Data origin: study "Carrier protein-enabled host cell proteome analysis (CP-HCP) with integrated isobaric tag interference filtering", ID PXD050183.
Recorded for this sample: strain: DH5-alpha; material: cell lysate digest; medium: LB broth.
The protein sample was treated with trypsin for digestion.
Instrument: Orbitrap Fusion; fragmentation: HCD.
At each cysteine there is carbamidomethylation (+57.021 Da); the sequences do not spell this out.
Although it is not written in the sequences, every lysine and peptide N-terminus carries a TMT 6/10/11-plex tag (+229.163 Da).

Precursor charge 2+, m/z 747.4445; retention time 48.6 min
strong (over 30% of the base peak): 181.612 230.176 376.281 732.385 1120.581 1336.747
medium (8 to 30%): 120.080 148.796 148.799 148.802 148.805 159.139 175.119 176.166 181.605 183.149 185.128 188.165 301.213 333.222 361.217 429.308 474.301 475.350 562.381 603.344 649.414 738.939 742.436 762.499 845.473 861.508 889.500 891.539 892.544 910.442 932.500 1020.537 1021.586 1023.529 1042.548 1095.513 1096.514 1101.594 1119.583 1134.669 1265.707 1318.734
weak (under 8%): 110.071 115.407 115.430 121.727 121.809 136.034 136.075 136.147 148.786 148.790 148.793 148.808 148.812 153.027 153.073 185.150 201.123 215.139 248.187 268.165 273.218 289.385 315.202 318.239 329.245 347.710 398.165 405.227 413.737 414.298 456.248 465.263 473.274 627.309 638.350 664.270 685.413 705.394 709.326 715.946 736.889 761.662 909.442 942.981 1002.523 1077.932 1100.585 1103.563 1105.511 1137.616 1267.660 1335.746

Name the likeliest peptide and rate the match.
MLEEISSVK, firm

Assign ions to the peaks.
y1 at 376.28; y2 at 475.35; y3 at 562.38; y4 at 649.41; y5 at 762.50; y6 at 891.54; b1 at 361.22; b2 at 474.30; b3 at 603.34; b4 at 732.39; b5 at 845.47; b6 at 932.50; b8-H2O at 1100.59; a1 at 333.22; p-NH3^2 at 738.94

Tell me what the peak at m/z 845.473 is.
m/z 845.473, ion b5, the first 5 residues (MLEEI), charge 1+.